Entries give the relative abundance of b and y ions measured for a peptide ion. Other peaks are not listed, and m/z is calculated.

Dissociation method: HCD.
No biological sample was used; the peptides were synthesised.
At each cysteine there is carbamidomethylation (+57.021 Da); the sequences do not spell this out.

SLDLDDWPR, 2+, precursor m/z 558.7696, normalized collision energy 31
[175.12,5] "y1"
[201.12,36] "b2"
[272.17,15] "y2"
[316.15,30] "b3"
[458.25,33] "y3"
[573.28,20] "y4"
[688.30,35] "y5"
[801.39,31] "y6"
[916.42,100] "y7"

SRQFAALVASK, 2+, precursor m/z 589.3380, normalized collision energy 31
[147.11,46] "y1"
[234.14,94] "y2"
[244.14,7] "b2"
[305.18,76] "y3"
[331.17,6] "b6++"
[387.72,34] "b7++"
[404.25,22] "y4"
[437.25,33] "b8++"
[472.77,11] "b9++"
[517.33,6] "y5"
[519.27,3] "b4"
[588.37,5] "y6"
[590.30,10] "b5"
[659.41,5] "y7"
[661.34,42] "b6"
[774.43,100] "b7"
[806.48,5] "y8"
[873.49,78] "b8"
[934.54,9] "y9"
[944.53,79] "b9"
[1031.56,35] "b10"

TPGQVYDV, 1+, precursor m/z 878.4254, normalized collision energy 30
[199.11,17] "b2"
[256.13,15] "b3"
[384.19,100] "b4"
[483.26,64] "b5"
[646.32,9] "b6"
[761.35,24] "b7"
[777.38,17] "y7"

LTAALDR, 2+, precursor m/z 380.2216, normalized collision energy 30
[175.12,20] "y1"
[215.14,13] "b2"
[290.15,4] "y2"
[403.23,11] "y3"
[474.27,29] "y4"
[545.30,100] "y5"
[646.35,49] "y6"

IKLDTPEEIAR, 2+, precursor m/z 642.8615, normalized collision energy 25
[175.12,3] "y1"
[242.19,36] "b2"
[246.16,2] "y2"
[355.27,11] "b3"
[359.24,3] "y3"
[408.22,1] "y7++"
[470.30,12] "b4"
[488.28,2] "y4"
[571.34,10] "b5"
[586.32,48] "y10++"
[714.38,31] "y6"
[815.43,25] "y7"
[930.45,35] "y8"
[1043.54,100] "y9"
[1110.60,1] "b10"
[1171.63,2] "y10"

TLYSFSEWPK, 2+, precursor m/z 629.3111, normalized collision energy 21
[215.14,54] "b2"
[244.17,10] "y2"
[378.20,12] "b3"
[430.24,3] "y3"
[465.23,4] "b4"
[522.25,25] "y8++"
[559.29,2] "y4"
[578.79,2] "y9++"
[612.30,2] "b5"
[646.32,11] "y5"
[793.39,14] "y6"
[828.38,1] "b7"
[880.42,36] "y7"
[1014.46,3] "b8"
[1043.48,100] "y8"

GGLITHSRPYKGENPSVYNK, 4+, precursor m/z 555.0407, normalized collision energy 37
[115.05,13] "b2"
[147.11,58] "y1"
[228.13,87] "b3"
[261.16,100] "y2"
[341.22,9] "b4"
[354.19,50] "y6++"
[411.73,6] "b8++"
[424.22,98] "y3"
[442.27,7] "b5"
[466.25,3] "b13+++"
[504.24,6] "y9++"
[523.29,51] "y4"
[541.79,8] "b10++"
[565.63,4] "b16+++"
[592.63,35] "y15+++"
[605.84,10] "b11++"
[610.32,65] "y5"
[626.31,53] "y16+++"
[664.01,26] "y17+++"
[666.36,4] "b7"
[698.35,4] "y12++"
[698.87,55] "b13++"
[701.70,3] "y18+++"
[707.37,86] "y6"
[755.89,20] "b14++"
[776.40,4] "y13++"
[819.92,23] "y14++"
[821.42,13] "y7"
[822.46,13] "b8"
[847.93,7] "b16++"
[888.44,17] "y15++"
[897.47,5] "b17++"
[938.97,10] "y16++"
[1007.48,10] "y9"
[1082.57,5] "b10"
[1135.57,7] "y10"

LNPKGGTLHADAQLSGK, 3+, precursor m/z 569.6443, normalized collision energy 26
[147.11,1] "y1"
[204.13,3] "y2"
[228.13,22] "b2"
[291.17,4] "y3"
[404.25,2] "y4"
[459.76,12] "b9++"
[463.74,10] "y9++"
[495.28,6] "b10++"
[552.79,2] "b11++"
[603.35,3] "y6"
[627.83,24] "y13++"
[652.34,1] "b13++"
[691.87,8] "y14++"
[718.37,10] "y7"
[740.40,100] "y15++"
[752.40,2] "b15++"
[781.46,6] "b8"
[789.41,19] "y8"
[797.42,3] "y16++"
[926.47,3] "y9"
[1254.64,1] "y13"